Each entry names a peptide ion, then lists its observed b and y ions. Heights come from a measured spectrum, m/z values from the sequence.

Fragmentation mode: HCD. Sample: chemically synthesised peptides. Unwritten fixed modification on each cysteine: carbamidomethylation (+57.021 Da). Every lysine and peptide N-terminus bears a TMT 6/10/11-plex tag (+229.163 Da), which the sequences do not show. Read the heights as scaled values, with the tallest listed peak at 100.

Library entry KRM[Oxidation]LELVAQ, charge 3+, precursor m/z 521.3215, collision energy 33
{147.076, 100} "y1"
{218.114, 64} "y2"
{317.182, 2} "y3"
{502.328, 3} "b4++"
{566.849, 36} "b5++"
{623.391, 67} "b6++"
{672.926, 73} "b7++"
{708.444, 34} "b8++"

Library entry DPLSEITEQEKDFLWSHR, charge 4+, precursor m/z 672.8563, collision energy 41
{175.119, 33} "y1"
{312.178, 8} "y2"
{345.197, 66} "b1"
{399.210, 16} "y3"
{442.250, 39} "b2"
{555.334, 43} "b3"
{585.289, 26} "y4"
{642.366, 37} "b4"
{659.367, 15} "y8++"
{698.373, 15} "y5"
{723.888, 17} "y9++"
{771.409, 100} "b5"
{787.917, 22} "y10++"
{845.442, 30} "y6"
{852.439, 18} "y11++"
{884.493, 12} "b6"
{902.963, 36} "y12++"
{922.488, 6} "b12++"
{959.505, 7} "y13++"
{960.469, 19} "y7"
{985.540, 2} "b7"
{1024.026, 2} "y14++"
{1067.542, 2} "y15++"
{1114.583, 2} "b8"

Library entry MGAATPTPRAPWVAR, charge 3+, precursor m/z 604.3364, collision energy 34
{175.119, 100} "y1"
{246.156, 7} "y2"
{314.682, 4} "y5++"
{345.224, 2} "y3"
{361.211, 18} "b1"
{418.232, 6} "b2"
{476.777, 19} "y8++"
{489.269, 17} "b3"
{531.304, 3} "y4"
{556.808, 22} "b9++"
{560.306, 42} "b4"
{575.828, 10} "y10++"
{592.326, 17} "b10++"
{626.352, 4} "y11++"
{628.357, 28} "y5"
{640.853, 4} "b11++"
{661.354, 64} "b5"
{661.870, 5} "y12++"
{697.389, 4} "y13++"
{699.394, 20} "y6"
{725.899, 30} "y14++"
{733.892, 34} "b12++"
{783.427, 40} "b13++"
{818.945, 41} "b14++"
{859.455, 10} "b7"

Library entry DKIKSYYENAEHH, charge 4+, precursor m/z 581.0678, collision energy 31
{156.077, 100} "y1"
{293.136, 8} "y2"
{345.197, 4} "b1"
{572.338, 12} "b8+++"
{610.352, 21} "b9+++"
{634.031, 21} "b10+++"
{677.045, 62} "b11+++"
{722.731, 42} "b12+++"
{950.543, 4} "b10++"
{1015.064, 33} "b11++"

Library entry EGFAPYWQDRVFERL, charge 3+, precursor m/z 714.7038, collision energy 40
{132.102, 3} "y1"
{288.203, 19} "y2"
{359.213, 18} "b1"
{410.245, 15} "y6++"
{416.234, 19} "b2"
{417.246, 5} "y3"
{467.759, 1} "y7++"
{563.303, 64} "b3"
{564.314, 20} "y4"
{624.828, 2} "y9++"
{634.340, 100} "b4"
{663.382, 9} "y5"
{731.393, 6} "b5"
{740.365, 6} "b10++"
{754.886, 4} "y11++"
{789.899, 1} "b11++"
{790.404, 2} "y12++"
{819.484, 3} "y6"
{863.433, 2} "b12++"
{863.939, 3} "y13++"
{892.449, 6} "y14++"
{894.456, 19} "b6"
{927.954, 8} "b13++"
{1080.535, 2} "b7"
{1323.621, 3} "b9"

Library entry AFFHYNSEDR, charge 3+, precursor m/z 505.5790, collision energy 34
{175.119, 26} "y1"
{290.146, 20} "y2"
{301.207, 9} "b1"
{366.705, 34} "b4++"
{448.276, 36} "b2"
{460.696, 8} "y7++"
{548.774, 4} "b7++"
{595.344, 100} "b3"
{620.263, 45} "y5"
{670.809, 4} "b9++"
{732.403, 14} "b4"
{783.327, 50} "y6"
{895.466, 2} "b5"
{920.386, 4} "y7"

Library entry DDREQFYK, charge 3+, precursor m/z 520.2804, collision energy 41
{270.173, 3} "y2++"
{308.666, 23} "b3++"
{345.197, 45} "b1"
{373.188, 11} "b4++"
{376.276, 89} "y1"
{437.217, 16} "b5++"
{460.224, 48} "b2"
{510.751, 10} "b6++"
{539.339, 100} "y2"
{550.309, 37} "y6++"
{592.283, 13} "b7++"
{607.822, 84} "y7++"
{616.325, 2} "b3"
{686.407, 45} "y3"
{745.368, 16} "b4"
{814.466, 12} "y4"
{873.426, 1} "b5"
{943.509, 11} "y5"
{1020.495, 3} "b6"

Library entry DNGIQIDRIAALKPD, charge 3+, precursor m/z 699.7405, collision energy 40
{231.098, 79} "y2"
{345.197, 62} "b1"
{459.240, 16} "b2"
{516.262, 68} "b3"
{556.853, 100} "y8++"
{571.312, 45} "b8++"
{588.355, 34} "y3"
{614.367, 14} "y9++"
{629.346, 84} "b4"
{663.372, 18} "b10++"
{698.891, 30} "b11++"
{701.440, 23} "y4"
{755.433, 29} "b12++"
{757.404, 93} "b5"
{772.477, 29} "y5"
{819.991, 23} "y13++"
{843.514, 46} "y6"
{870.488, 27} "b6"
{877.012, 34} "y14++"
{956.598, 25} "y7"
{985.515, 50} "b7"
{1509.859, 11} "b12"

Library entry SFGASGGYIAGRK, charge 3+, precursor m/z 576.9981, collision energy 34
{266.692, 2} "y2++"
{295.203, 6} "y3++"
{317.202, 65} "b1"
{330.721, 12} "y4++"
{376.276, 75} "y1"
{387.263, 14} "y5++"
{464.271, 27} "b2"
{468.795, 8} "y6++"
{497.306, 10} "y7++"
{521.292, 21} "b3"
{525.817, 19} "y8++"
{569.333, 32} "y9++"
{592.329, 29} "b4"
{604.851, 24} "y10++"
{633.362, 88} "y11++"
{660.435, 19} "y4"
{677.359, 32} "b12++"
{679.361, 15} "b5"
{706.896, 100} "y12++"
{736.383, 10} "b6"
{773.519, 9} "y5"
{793.404, 83} "b7"
{956.468, 67} "b8"
{993.604, 4} "y7"
{1050.626, 9} "y8"
{1069.552, 11} "b9"
{1137.658, 9} "y9"
{1265.716, 4} "y11"

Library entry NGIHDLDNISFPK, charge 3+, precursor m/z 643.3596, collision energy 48
{237.168, 5} "y2++"
{326.192, 39} "b4++"
{344.213, 12} "b1"
{376.276, 34} "y1"
{383.706, 94} "b5++"
{401.235, 61} "b2"
{440.248, 5} "b6++"
{473.328, 77} "y2"
{497.761, 22} "b7++"
{514.319, 100} "b3"
{554.783, 3} "b8++"
{620.397, 6} "y3"
{651.378, 5} "b4"
{707.429, 6} "y4"
{766.405, 8} "b5"
{994.516, 2} "b7"